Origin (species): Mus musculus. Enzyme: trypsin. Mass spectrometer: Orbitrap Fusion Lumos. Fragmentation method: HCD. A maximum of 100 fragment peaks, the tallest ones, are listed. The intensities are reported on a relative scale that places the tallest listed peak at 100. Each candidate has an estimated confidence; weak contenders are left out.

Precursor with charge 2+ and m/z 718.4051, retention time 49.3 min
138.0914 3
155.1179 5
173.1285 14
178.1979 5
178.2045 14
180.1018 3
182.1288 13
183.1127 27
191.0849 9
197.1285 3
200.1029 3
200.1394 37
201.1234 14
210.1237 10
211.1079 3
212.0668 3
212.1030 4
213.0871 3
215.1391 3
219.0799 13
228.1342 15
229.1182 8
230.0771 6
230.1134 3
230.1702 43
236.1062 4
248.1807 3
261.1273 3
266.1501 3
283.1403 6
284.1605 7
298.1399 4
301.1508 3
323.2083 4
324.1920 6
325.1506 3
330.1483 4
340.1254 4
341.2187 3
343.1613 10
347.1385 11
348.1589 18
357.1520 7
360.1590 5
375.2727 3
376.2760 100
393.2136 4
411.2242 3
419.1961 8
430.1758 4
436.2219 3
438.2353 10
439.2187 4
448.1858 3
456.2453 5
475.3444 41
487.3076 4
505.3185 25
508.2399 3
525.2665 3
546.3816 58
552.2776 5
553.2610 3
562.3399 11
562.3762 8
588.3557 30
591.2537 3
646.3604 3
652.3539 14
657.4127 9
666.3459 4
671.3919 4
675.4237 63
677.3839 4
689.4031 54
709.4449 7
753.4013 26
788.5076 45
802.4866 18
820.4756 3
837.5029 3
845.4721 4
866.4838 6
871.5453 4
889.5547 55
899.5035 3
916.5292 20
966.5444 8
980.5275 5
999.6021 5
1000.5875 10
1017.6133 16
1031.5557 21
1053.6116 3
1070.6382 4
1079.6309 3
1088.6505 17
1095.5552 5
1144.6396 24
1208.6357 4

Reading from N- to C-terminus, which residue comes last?
Lysine (K)

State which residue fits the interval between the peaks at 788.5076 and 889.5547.
Peak-to-peak difference 101.0471; matches threonine (T), residue mass 101.0477.

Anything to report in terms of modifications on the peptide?
Yes. To be listed: oxidation on M3 and a TMT 6/10/11-plex tag on K11.

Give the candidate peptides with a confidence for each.
SLM(ox)AQTLEAVK(tmt) [99%]

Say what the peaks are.
376.2760 is y1 +K(tmt), 475.3444 is y2 +V, 546.3816 is y3 +A, 675.4237 is y4 +E, 788.5076 is y5 +L, 889.5547 is y6 +T, 1017.6133 is y7 +Q, 1088.6505 is y8 +A, 201.1234 is b2 +SL, 348.1589 is b3 +M(ox), 419.1961 is b4 +A, 657.4127 is y4-H2O, 871.5453 is y6-H2O, 999.6021 is y7-H2O, 1000.5875 is y7-NH3, 1070.6382 is y8-H2O, 183.1127 is b2-H2O, 284.1605 is b3-CH4SO, 330.1483 is b3-H2O, 173.1285 is a2, 191.0849 is internal M(ox)A-CO, 197.1285 is internal TL-H2O, 200.1029 is internal AQ, 212.1030 is internal QT-H2O, 215.1391 is internal TL, 219.0799 is internal M(ox)A, 230.1134 is internal QT, 261.1273 is internal LM(ox), 283.1403 is internal AQT-H2O, 301.1508 is internal AQT, 347.1385 is internal M(ox)AQ, 448.1858 is internal M(ox)AQT, 230.1702 is intact tag

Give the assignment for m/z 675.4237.
The signal at m/z 675.4237 corresponds to y4, namely the last 4 residues (EAVK), charge 1+.

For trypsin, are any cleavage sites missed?
Missed cleavages: none.

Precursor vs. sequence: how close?
The mass error is +0.1 ppm, as the calculated m/z is 718.4050.

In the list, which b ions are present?
b2, b3 and b4.